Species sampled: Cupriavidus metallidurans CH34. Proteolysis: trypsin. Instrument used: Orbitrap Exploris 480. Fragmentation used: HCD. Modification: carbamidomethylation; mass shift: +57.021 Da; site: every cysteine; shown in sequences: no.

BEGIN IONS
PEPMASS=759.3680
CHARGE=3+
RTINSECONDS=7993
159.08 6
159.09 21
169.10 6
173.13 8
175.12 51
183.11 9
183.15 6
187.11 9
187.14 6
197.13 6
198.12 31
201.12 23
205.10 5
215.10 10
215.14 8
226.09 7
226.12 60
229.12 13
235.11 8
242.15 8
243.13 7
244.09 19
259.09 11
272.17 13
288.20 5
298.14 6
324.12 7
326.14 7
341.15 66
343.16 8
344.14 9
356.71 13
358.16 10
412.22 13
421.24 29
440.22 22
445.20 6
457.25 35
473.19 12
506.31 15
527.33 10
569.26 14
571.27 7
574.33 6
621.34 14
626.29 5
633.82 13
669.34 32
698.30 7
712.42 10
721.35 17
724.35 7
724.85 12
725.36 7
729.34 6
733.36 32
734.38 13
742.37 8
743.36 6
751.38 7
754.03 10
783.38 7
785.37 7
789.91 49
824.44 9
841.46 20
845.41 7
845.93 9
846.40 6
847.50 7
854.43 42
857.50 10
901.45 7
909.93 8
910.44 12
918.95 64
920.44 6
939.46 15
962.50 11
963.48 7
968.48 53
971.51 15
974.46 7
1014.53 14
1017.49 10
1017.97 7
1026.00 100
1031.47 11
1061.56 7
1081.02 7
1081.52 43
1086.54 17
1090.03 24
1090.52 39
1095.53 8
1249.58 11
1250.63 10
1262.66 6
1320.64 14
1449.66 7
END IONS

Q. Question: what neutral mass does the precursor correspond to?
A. The m/z less the proton mass (1.00728), all multiplied by 3, is 2275.082 Da.

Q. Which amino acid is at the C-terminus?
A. R (arginine).

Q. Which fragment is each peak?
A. {"y1": 175.12, "int(DV-CO)": 187.11, "a2": 198.12, "int(VE-CO)": 201.12, "int(DV)": 215.10, "int(EL-CO)": 215.14, "b2": 226.12, "int(VE)": 229.12, "int(AY)": 235.11, "int(LQ)": 242.15, "int(EL)": 243.13, "int(QD)": 244.09, "int(EE)": 259.09, "b3-NH3": 324.12, "int(DVE-H2O)": 326.14, "b3": 341.15, "int(DVE)": 344.14, "y6^2": 356.71, "int(VEE)": 358.16, "a4": 412.22, "y7^2": 421.24, "b4": 440.22, "y4": 457.25, "int(DVEE)": 473.19, "b5": 569.26, "y10^2": 633.82, "y11^2": 669.34, "b6": 698.30, "y6": 712.42, "y12-H2O^2": 724.35, "y12-NH3^2": 724.85, "y12^2": 733.36, "y13^2": 789.91, "y7-NH3": 824.44, "y7": 841.46, "y14^2": 854.43, "b15^2": 910.44, "y15^2": 918.95, "y16^2": 968.48, "y17-NH3^2": 1017.49, "y17^2": 1026.00, "y18-H2O^2": 1081.02, "y18-NH3^2": 1081.52, "y9-NH3": 1086.54, "y18^2": 1090.03, "y18^2 isotope": 1090.52, "y11-NH3": 1320.64}

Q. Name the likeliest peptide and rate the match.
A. PQDVEELQAYFDEVRPGQR, 99%

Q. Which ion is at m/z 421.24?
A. m/z 421.24 = y7^2; the last 7 residues (EVRPGQR), charge 2+.

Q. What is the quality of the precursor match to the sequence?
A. Since the calculated m/z is 759.3696, the error works out to -2.1 ppm.

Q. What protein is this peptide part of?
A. Luciferase-like monooxygenase (Rmet_5936, Q1LAN1), residues 138 to 156.